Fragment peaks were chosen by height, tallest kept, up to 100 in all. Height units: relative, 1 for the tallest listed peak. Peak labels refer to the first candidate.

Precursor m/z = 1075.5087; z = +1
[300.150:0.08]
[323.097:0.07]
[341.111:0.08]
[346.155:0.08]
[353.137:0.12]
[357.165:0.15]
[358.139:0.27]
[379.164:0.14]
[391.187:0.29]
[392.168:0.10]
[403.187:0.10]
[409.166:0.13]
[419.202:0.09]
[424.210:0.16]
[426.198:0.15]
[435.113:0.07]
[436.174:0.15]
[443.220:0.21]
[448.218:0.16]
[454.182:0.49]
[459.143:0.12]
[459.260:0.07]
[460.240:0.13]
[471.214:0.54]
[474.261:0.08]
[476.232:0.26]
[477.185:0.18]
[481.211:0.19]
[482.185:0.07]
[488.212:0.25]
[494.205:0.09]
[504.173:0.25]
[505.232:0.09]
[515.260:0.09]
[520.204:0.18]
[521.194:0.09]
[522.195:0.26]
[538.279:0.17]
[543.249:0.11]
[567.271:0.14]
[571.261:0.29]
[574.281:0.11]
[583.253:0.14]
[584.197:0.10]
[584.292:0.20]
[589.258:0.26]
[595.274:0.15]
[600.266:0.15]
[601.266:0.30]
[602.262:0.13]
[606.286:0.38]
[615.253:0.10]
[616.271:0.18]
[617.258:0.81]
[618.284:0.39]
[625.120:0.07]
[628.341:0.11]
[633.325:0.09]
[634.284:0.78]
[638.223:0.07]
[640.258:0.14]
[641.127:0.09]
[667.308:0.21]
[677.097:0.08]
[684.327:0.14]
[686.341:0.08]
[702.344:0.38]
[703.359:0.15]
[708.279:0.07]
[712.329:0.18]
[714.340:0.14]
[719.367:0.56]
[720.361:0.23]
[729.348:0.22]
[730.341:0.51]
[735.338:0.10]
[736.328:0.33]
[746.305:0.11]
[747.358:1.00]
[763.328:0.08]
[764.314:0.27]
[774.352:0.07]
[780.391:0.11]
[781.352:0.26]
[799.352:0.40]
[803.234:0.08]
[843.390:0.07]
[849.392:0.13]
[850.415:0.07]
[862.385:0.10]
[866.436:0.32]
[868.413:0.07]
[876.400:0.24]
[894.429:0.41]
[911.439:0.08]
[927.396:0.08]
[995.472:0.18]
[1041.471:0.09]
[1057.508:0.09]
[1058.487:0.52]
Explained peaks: y_4 = 571.261, y_7 +NGG = 799.352, b_3 +YIN = 391.187, b_4 +G = 448.218, b_5 +G = 505.232, b_6 +E = 634.284, b_7 +L = 747.358, b_8 +F = 894.429, y_6-H2O = 667.308, y_7-H2O = 781.352, b_5-NH3 = 488.212, b_6-H2O = 616.271, b_6-NH3 = 617.258, b_7-H2O = 729.348, b_7-NH3 = 730.341, b_8-H2O = 876.400, a_6 = 606.286, a_7 = 719.367, a_8 = 866.436, prec-H2O = 1057.508, prec-NH3 = 1058.487, int. GEL = 300.150, a_7 13C = 720.361
First choice: YINGGELFY
Match confidence: firm, 99%
Modified residues: none
Calculated monoisotopic mass: 1074.5022 Da
Error: -0.7 ppm
Explained intensity: 42%
Protein match: Serine/threonine-protein kinase Sgk1 (SGK1, O00141)
Residues: 178-186
Taxon: Homo sapiens
Observed mass: 1074.501 Da
Order not fixed by the main ion series: Y1-I2

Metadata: The origin of the sample is Homo sapiens. Experimental condition: material: pleural effusion cells; clinical group: epithelioid malignant pleural mesothelioma; extract: HLA class I peptides (W6/32 immunoprecipitation). Digestion: none; peptides measured without protease treatment. The measurements were made on Bruker Daltonics timsTOF series.